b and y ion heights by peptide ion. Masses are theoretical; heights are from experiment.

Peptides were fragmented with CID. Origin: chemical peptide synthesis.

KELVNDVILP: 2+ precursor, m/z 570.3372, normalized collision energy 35
229.155|136 (y2)
258.145|5 (b2)
342.239|18 (y3)
350.187|3 (b6^2)
371.229|17 (b3)
399.721|13 (b7^2)
441.307|31 (y4)
456.263|76 (b8^2)
470.297|66 (b4)
512.805|680 (b9^2)
556.334|67 (y5)
584.340|13 (b5)
670.377|29 (y6)
699.367|20 (b6)
769.445|24 (y7)
798.436|72 (b7)
882.529|7 (y8)
911.520|411 (b8)
1011.572|12 (y9)
1024.604|1000 (b9)

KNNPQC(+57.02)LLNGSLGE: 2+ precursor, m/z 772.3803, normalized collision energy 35
243.145|13 (b2)
318.166|116 (y3)
357.188|99 (b3)
405.198|38 (y4)
428.211|2 (b7^2)
454.241|14 (b4)
462.219|131 (y5)
570.285|32 (b10^2)
576.262|475 (y6)
582.299|187 (b5)
613.801|139 (b11^2)
670.343|318 (b12^2)
689.346|399 (y7)
698.854|315 (b13^2)
742.330|209 (b6)
802.430|133 (y8)
855.414|416 (b7)
962.461|226 (y9)
968.498|1000 (b8)
1082.541|421 (b9)
1090.520|22 (y10)
1139.563|111 (b10)
1187.573|321 (y11)
1226.595|260 (b11)
1301.615|57 (y12)
1339.679|50 (b12)
1396.700|11 (b13)
1415.658|3 (y13)

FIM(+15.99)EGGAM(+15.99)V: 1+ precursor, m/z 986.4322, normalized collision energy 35
336.159|4 (y3)
393.180|8 (y4)
408.195|41 (b3)
450.202|84 (y5)
537.238|83 (b4)
579.244|188 (y6)
594.259|85 (b5)
651.281|129 (b6)
722.318|645 (b7)
726.280|484 (y7)
839.364|22 (y8)
869.353|1000 (b8)

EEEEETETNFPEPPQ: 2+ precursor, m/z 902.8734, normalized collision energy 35
259.092|5 (b2)
341.182|590 (y3)
388.135|30 (b3)
470.225|10 (y4)
517.178|44 (b4)
567.277|488 (y5)
646.220|113 (b5)
714.346|811 (y6)
747.268|165 (b6)
828.389|228 (y7)
876.310|812 (b7)
929.436|1000 (y8)
977.358|146 (b8)
1058.479|148 (y9)
1091.401|526 (b9)
1159.527|220 (y10)
1238.469|613 (b10)
1288.569|76 (y11)
1335.522|14 (b11)
1417.612|29 (y12)
1464.565|542 (b12)
1561.618|19 (b13)
1658.670|9 (b14)
1675.697|1 (y14)

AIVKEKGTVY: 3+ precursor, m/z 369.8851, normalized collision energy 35
182.081|427 (y1)
185.128|438 (b2)
271.171|7 (b5^2)
281.150|11 (y2)
284.160|64 (y5^2)
284.197|64 (b3)
335.218|22 (b6^2)
348.682|62 (y6^2)
363.729|249 (b7^2)
382.197|14 (y3)
412.292|23 (b4)
412.729|10 (y7^2)
414.253|10 (b8^2)
439.219|25 (y4)
462.263|1000 (y8^2)
463.787|939 (b9^2)
541.334|20 (b5)
567.314|131 (y5)
669.429|3 (b6)
696.356|4 (y6)
726.451|1 (b7)
827.499|1 (b8)

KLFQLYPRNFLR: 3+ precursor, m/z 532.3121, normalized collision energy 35
175.119|56 (y1)
195.131|9 (b3^2)
218.139|1 (y3^2)
242.186|15 (b2)
259.160|5 (b4^2)
275.161|4 (y4^2)
288.203|147 (y2)
315.702|7 (b5^2)
353.211|7 (y5^2)
389.255|22 (b3)
397.234|28 (b6^2)
401.738|62 (y6^2)
435.271|40 (y3)
483.269|537 (y7^2)
517.313|34 (b4)
523.811|407 (b8^2)
539.811|64 (y8^2)
549.314|26 (y4)
580.832|29 (b9^2)
603.841|154 (y9^2)
630.397|37 (b5)
654.367|35 (b10^2)
677.375|560 (y10^2)
705.415|12 (y5)
710.909|47 (b11^2)
733.917|1000 (y11^2)
793.461|11 (b6)
802.468|12 (y6)
890.513|11 (b7)
965.532|14 (y7)
1046.615|1 (b8)
1078.616|1 (y8)
1160.657|1 (b9)
1307.726|1 (b10)

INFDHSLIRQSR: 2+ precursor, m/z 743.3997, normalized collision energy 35
228.134|22 (b2)
262.151|14 (y2)
375.203|4 (b3)
390.210|21 (y3)
414.206|6 (b7^2)
430.259|31 (y7^2)
490.230|77 (b4)
498.789|1000 (y8^2)
546.311|16 (y4)
556.302|26 (y9^2)
627.289|33 (b5)
629.836|521 (y10^2)
656.344|64 (b11^2)
659.395|13 (y5)
714.321|46 (b6)
772.479|15 (y6)
827.405|16 (b7)
859.511|13 (y7)
940.489|8 (b8)
996.570|6 (y8)
1096.590|17 (b9)
1111.597|25 (y9)
1224.648|8 (b10)
1258.665|175 (y10)
1311.680|38 (b11)
1372.708|2 (y11)

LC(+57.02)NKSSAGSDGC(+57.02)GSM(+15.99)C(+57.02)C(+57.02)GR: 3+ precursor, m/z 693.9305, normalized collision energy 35
232.140|81 (y2)
274.122|152 (b2)
350.122|93 (y5^2)
381.184|48 (b7^2)
388.165|26 (b3)
392.171|277 (y3)
393.638|119 (y6^2)
422.149|233 (y7^2)
502.164|372 (y8^2)
510.724|449 (b10^2)
516.260|76 (b4)
530.675|631 (y9^2)
539.235|103 (b11^2)
552.202|770 (y4)
588.188|354 (y10^2)
603.292|484 (b5)
619.250|294 (b12^2)
631.704|921 (y11^2)
647.761|812 (b13^2)
660.215|468 (y12^2)
699.237|126 (y5)
739.250|204 (y14^2)
761.361|467 (b7)
764.795|106 (b15^2)
782.766|216 (y15^2)
786.269|459 (y6)
818.383|268 (b8)
843.291|1000 (y7)
846.813|86 (y16^2)
905.415|129 (b9)
983.850|238 (y18^2)
1003.321|222 (y8)
1020.441|140 (b10)
1060.343|319 (y9)
1077.463|203 (b11)
1237.494|140 (b12)
1262.402|74 (y11)
1294.515|39 (b13)
1381.547|88 (b14)

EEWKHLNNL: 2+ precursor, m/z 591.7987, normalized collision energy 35
246.145|155 (y2)
259.092|125 (b2)
360.188|243 (y3)
369.716|19 (y6^2)
412.208|3 (b6^2)
445.172|116 (b3)
462.756|711 (y7^2)
469.230|84 (b7^2)
473.272|115 (y4)
526.251|1000 (b8^2)
527.277|241 (y8^2)
610.331|359 (y5)
710.326|33 (b5)
738.426|322 (y6)
823.410|396 (b6)
924.505|413 (y7)
937.453|211 (b7)
1051.496|11 (b8)
1053.548|11 (y8)

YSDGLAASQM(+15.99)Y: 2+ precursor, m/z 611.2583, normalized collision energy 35
182.081|82 (y1)
251.103|21 (b2)
329.117|217 (y2)
366.130|24 (b3)
423.151|32 (b4)
457.175|178 (y3)
536.235|287 (b5)
544.207|1000 (y4)
615.244|2 (y5)
678.309|822 (b7)
686.281|405 (y6)
765.341|107 (b8)
799.365|27 (y7)
856.387|22 (y8)
893.400|128 (b9)
971.414|4 (y9)
1040.435|242 (b10)
1058.446|2 (y10)